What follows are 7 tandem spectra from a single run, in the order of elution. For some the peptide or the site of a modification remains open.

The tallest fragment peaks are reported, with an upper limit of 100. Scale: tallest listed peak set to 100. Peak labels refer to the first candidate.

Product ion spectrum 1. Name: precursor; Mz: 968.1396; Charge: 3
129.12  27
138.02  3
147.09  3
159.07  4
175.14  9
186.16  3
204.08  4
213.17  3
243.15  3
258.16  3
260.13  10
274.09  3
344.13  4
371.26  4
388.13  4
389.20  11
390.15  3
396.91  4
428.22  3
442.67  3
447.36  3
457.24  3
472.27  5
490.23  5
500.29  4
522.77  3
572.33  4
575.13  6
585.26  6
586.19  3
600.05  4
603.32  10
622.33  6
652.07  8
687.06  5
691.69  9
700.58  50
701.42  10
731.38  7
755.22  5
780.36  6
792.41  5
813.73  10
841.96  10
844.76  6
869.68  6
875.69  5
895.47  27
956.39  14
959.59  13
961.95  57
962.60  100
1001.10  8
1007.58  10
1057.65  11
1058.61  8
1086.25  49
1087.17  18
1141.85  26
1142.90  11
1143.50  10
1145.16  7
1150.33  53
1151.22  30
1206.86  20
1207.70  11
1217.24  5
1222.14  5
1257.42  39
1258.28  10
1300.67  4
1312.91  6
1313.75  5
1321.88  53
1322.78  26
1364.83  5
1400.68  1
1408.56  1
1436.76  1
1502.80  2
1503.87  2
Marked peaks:
* 175.14 = y1 +R
* 428.22 = y3 +PR
* 792.41 = y6 +YSN
* 396.91 = y6^2
* 447.36 = y7^2 +T
* 652.07 = y12^2
* 700.58 = y13^2 +P
* 813.73 = y15^2 +PE
* 841.96 = y16^2 +G
* 1057.65 = y20^2
* 1086.25 = y21^2 +G
* 1150.33 = y22^2 +Q
* 1206.86 = y23^2 +I
* 1257.42 = y24^2 +T
* 1321.88 = y25^2 +E
* 260.13 = b2 +MK
* 389.20 = b3 +E
* 490.23 = b4 +T
* 603.32 = b5 +I
* 731.38 = b6 +Q
* 1502.80 = b14
* 243.15 = b2-17
* 371.26 = b3-18
* 472.27 = b4-18
* 585.26 = b5-18
* 691.69 = y13-18^2 or y13-17^2
* 961.95 = p-18^3
* 159.07 = imm W
* 390.15 = b3 isotope
* 1503.87 = b14 isotope
Interpretation: MKETIQGTGSWGPEPPGPGTTYSNPRR via the M+1 peak
Estimated confidence: 0.99
Monoisotopic mass: 2900.3875 Da | Measured neutral mass: 2901.397 Da (M+1 peak)

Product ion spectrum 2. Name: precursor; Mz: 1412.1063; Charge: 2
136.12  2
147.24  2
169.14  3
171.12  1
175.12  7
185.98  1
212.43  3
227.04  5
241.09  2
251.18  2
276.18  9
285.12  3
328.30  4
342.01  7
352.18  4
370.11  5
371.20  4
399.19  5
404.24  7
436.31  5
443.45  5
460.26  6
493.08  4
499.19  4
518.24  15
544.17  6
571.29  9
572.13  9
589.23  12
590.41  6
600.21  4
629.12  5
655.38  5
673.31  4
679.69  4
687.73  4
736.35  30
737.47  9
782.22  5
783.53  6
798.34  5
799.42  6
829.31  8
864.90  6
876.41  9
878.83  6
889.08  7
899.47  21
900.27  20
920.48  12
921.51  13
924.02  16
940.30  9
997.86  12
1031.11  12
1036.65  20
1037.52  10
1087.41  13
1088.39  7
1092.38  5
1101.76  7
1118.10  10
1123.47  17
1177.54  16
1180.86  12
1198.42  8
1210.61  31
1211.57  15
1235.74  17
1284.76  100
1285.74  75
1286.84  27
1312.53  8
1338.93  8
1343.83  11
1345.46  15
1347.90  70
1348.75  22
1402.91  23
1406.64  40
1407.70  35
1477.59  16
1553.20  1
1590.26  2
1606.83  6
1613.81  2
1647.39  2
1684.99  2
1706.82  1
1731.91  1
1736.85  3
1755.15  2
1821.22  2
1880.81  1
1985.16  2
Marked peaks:
* 175.12 = y1 +R
* 276.18 = y2 +T
* 404.24 = y3 +Q
* 518.24 = y4 +N
* 589.23 = y5 +A
* 736.35 = y6 +F
* 899.47 = y7 +Y
* 1036.65 = y8 +H
* 1123.47 = y9 +S
* 1210.61 = y10 +S
* 1406.64 = y12 +PV
* 1477.59 = y13 +A
* 1606.83 = y14 +E
* 997.86 = y17^2 +EEE
* 1347.90 = y23^2
* 829.31 = b8
* 1087.41 = b10 +EE
* 1345.46 = b12 +EE
* 924.02 = y16-18^2
* 940.30 = b9-18
* 1198.42 = b11-18
* 571.29 = b6 or y5-18
* 1402.91 = p-18^2
* 136.12 = imm Y
* 590.41 = y5 isotope
* 737.47 = y6 isotope
* 1037.52 = y8 isotope
* 1088.39 = b10 isotope
* 1211.57 = y10 isotope
* 1407.70 = y12 isotope
Interpretation: GAPEDTEEEEEEAPVSSHYFANQTR via the M+1 peak
Estimated confidence: 0.99
Monoisotopic mass: 2821.1951 Da | Measured neutral mass: 2822.198 Da (M+1 peak)

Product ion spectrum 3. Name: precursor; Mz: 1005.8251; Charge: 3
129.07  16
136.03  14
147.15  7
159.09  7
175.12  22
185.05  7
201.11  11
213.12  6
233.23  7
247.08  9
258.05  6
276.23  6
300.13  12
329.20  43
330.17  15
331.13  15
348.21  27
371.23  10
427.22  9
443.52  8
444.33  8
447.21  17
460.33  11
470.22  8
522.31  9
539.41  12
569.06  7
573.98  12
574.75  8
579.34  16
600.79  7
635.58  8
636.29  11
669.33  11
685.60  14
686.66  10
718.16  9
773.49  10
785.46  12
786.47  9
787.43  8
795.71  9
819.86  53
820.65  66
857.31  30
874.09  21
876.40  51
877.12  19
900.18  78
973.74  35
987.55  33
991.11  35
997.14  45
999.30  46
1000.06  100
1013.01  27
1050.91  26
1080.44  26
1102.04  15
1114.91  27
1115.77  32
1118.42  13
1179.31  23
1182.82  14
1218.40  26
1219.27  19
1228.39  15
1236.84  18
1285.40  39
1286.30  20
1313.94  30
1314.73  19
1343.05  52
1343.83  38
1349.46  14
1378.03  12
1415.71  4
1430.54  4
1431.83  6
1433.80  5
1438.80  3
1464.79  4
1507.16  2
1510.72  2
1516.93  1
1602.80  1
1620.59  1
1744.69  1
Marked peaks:
* 175.12 = y1 +R
* 460.33 = y3 +ER
* 773.49 = y6 +SPE
* 600.79 = y10^2
* 1000.06 = y18^2
* 1050.91 = y19^2 +T
* 1114.91 = y20^2 +E
* 1179.31 = y21^2 +K
* 1236.84 = y22^2 +D
* 1285.40 = y23^2 +P
* 857.31 = y23^3
* 1313.94 = y24^2 +G
* 876.40 = y24^3
* 1349.46 = y25^2 +A
* 1744.69 = b17
* 1343.05 = b26^2
* 669.33 = y5-17
* 300.13 = b3-18
* 371.23 = b4-18
Interpretation: TSEAGPDKETASTLVQEASPELSPEERR via the M+1 peak
Estimated confidence: 0.99
Monoisotopic mass: 3013.4476 Da | Measured neutral mass: 3014.453 Da (M+1 peak)

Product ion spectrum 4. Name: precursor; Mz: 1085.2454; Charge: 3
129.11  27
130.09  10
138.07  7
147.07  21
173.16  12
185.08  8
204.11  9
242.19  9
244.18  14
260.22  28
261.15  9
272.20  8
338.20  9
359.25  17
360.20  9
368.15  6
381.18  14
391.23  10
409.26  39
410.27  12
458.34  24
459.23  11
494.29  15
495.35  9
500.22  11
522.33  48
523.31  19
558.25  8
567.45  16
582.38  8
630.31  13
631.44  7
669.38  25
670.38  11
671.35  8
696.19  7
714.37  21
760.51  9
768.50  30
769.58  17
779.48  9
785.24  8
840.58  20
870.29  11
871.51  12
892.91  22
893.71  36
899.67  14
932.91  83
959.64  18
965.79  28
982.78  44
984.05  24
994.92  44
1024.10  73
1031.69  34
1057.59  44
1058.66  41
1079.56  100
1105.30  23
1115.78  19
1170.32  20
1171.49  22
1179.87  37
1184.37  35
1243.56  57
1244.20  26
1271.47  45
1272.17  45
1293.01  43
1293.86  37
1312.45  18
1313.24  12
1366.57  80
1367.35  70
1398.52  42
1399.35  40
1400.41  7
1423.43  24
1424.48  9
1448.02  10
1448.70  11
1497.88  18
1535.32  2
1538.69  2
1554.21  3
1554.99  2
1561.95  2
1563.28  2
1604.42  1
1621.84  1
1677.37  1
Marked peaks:
* 147.07 = y1 +K
* 260.22 = y2 +L
* 359.25 = y3 +V
* 458.34 = y4 +V
* 630.31 = y6 +GD
* 558.25 = y10^2
* 893.71 = y17^2
* 1179.87 = y22^2
* 1243.56 = y23^2 +K
* 1293.01 = y24^2 +V
* 1366.57 = y25^2 +F
* 1423.43 = y26^2 +I
* 994.92 = y27^3 +H
* 1535.32 = y28^2 +S
* 1024.10 = y28^3
* 185.08 = b2 +LA
* 272.20 = b3 +S
* 409.26 = b4 +H
* 522.33 = b5 +I
* 669.38 = b6 +F
* 768.50 = b7 +V
* 984.05 = b18^2
* 1184.37 = b22^2
* 1398.52 = b26^2
* 932.91 = b26^3
* 1448.70 = b27^2 +V
* 1554.21 = b29^2 +VL
* 129.11 = y1-18
* 242.19 = y2-18
* 785.24 = y15-17^2
* 391.23 = b4-18
* 244.18 = a3
* 381.18 = a4
* 494.29 = a5
* 1497.88 = b28^2 or y14-17
* 1079.56 = p-18^3
* 410.27 = b4 isotope
* 523.31 = b5 isotope
* 631.44 = y6 isotope
* 670.38 = b6 isotope
* 769.58 = b7 isotope
Interpretation: LASHIFVKEISQDSLAARDGN[Deamidated]IQEGDVVLK
Estimated confidence: 0.40
Alternative assignments: LASHIFVKEISQ[Deamidated]DSLAARDGNIQEGDVVLK - 0.25; LASHIFVKEISQDSLAARDGNIQ[Deamidated]EGDVVLK - 0.15; other - 0.20
Same sequence; the site is what is uncertain.
Measured neutral mass: 3252.714 Da

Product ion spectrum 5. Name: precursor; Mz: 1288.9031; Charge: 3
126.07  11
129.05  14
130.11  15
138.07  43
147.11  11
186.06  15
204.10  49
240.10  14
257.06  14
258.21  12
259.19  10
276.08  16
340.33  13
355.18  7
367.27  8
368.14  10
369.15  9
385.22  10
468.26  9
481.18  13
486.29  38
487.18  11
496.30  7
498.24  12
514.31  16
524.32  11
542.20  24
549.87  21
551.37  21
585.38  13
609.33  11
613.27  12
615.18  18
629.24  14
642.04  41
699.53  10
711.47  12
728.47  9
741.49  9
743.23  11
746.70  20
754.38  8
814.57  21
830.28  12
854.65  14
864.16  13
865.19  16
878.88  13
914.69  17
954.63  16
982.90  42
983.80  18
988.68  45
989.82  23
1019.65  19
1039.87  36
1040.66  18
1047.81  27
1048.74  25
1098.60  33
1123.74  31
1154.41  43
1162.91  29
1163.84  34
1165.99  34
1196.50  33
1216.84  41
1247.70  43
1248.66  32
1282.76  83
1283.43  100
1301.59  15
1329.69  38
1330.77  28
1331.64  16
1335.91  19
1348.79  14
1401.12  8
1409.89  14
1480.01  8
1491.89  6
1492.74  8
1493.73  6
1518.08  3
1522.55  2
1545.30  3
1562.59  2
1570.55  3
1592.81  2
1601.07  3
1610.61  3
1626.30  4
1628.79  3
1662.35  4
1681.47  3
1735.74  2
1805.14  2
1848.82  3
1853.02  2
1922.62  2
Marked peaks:
* 147.11 = y1 +K
* 486.29 = y4 +PIE
* 615.18 = y5 +E
* 1098.60 = y9
* 549.87 = y9^2
* 585.38 = y10^2 +A
* 642.04 = y11^2 +I
* 699.53 = y12^2 +D
* 814.57 = y14^2 +TE
* 878.88 = y15^2 +E
* 914.69 = y16^2 +A
* 1409.89 = y24^2
* 1518.08 = y26^2 +ES
* 1216.84 = y32^3
* 542.20 = b5
* 629.24 = b6 +S
* 830.28 = b8 +SN
* 129.05 = y1-18
* 130.11 = y1-17
* 468.26 = y4-18
* 514.31 = a5
* 276.08 = y2 or a3
* 487.18 = y4 isotope
Interpretation: TDSTHSSNESEYTFSSEFAETEDIAPRTEEPIEK via the M+1 peak
Estimated confidence: 0.85
Alternative assignments: other - 0.15
Monoisotopic mass: 3862.6817 Da | Measured neutral mass: 3863.687 Da (M+1 peak)

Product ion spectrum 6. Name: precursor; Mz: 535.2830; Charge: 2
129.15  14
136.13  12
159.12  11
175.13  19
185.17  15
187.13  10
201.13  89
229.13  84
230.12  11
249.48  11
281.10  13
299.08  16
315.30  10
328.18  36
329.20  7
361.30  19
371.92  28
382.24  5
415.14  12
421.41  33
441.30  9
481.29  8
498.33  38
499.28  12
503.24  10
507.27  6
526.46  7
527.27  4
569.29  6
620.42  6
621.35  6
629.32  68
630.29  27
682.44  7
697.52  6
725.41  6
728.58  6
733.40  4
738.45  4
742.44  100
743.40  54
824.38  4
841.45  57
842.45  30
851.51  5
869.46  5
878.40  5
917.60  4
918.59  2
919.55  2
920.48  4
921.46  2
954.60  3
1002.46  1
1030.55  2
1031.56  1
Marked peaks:
* 175.13 = y1 +R
* 361.30 = y2 +W
* 498.33 = y3 +H
* 629.32 = y4 +M
* 315.30 = y4^2
* 742.44 = y5 +L
* 371.92 = y5^2
* 841.45 = y6 +V
* 421.41 = y6^2
* 954.60 = y7 +L
* 229.13 = b2 +DL
* 328.18 = b3 +V
* 441.30 = b4 +L
* 481.29 = y3-17
* 725.41 = y5-17
* 824.38 = y6-17
* 878.40 = b7-17
* 201.13 = a2
* 526.46 = p-18^2
* 159.12 = imm W
* 499.28 = y3 isotope
* 630.29 = y4 isotope
* 743.40 = y5 isotope
* 842.45 = y6 isotope
Interpretation: DLVLMHWR
Estimated confidence: 0.99
Monoisotopic mass: 1068.5539 Da | Measured neutral mass: 1068.551 Da

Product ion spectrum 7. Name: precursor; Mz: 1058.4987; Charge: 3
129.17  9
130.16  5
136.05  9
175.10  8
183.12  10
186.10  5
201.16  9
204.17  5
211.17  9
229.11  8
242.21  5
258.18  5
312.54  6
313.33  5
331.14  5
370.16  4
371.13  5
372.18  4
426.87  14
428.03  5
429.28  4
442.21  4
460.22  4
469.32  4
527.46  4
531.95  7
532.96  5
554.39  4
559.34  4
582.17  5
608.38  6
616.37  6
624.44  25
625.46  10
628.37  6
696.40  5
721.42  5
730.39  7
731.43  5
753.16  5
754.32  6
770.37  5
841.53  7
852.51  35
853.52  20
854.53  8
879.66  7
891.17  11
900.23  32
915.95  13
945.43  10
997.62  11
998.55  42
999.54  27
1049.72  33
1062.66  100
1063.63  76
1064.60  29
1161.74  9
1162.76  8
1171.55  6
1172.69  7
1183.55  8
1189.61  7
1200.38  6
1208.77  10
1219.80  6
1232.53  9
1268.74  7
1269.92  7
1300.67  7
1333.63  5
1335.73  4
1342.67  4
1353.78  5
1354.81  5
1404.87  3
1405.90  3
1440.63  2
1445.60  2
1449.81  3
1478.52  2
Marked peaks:
* 175.10 = y1 +R
* 527.46 = y5
* 624.44 = y6 +P
* 852.51 = y8 +PM
* 426.87 = y8^2
* 1062.66 = y10 +PL
* 531.95 = y10^2
* 1161.74 = y11 +V
* 1404.87 = y14 +DGA
* 730.39 = b6
* 945.43 = b8 +SQ
* 841.53 = b15^2
* 1171.55 = b10-17
* 997.62 = b19-18^2
* 136.05 = imm Y
* 625.46 = y6 isotope
* 853.52 = y8 isotope
* 1063.63 = y10 isotope
* 1405.90 = y14 isotope
Interpretation: QRGSWDSQQDGSGYESDGAVPLPMPGPVVR via the M+1 peak
Estimated confidence: 0.85
Alternative assignments: other - 0.15
Monoisotopic mass: 3171.4680 Da | Measured neutral mass: 3172.474 Da (M+1 peak)

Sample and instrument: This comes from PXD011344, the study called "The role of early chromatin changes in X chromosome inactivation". Sampled organism(s): Mus musculus. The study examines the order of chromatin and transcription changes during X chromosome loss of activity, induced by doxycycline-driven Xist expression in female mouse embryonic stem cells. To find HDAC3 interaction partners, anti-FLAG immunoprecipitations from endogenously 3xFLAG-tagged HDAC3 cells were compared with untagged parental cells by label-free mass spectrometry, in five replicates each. Digestion enzyme: trypsin. Note that the data were acquired on Orbitrap Fusion with HCD fragmentation. Fragment m/z values are accurate only to about 0.5.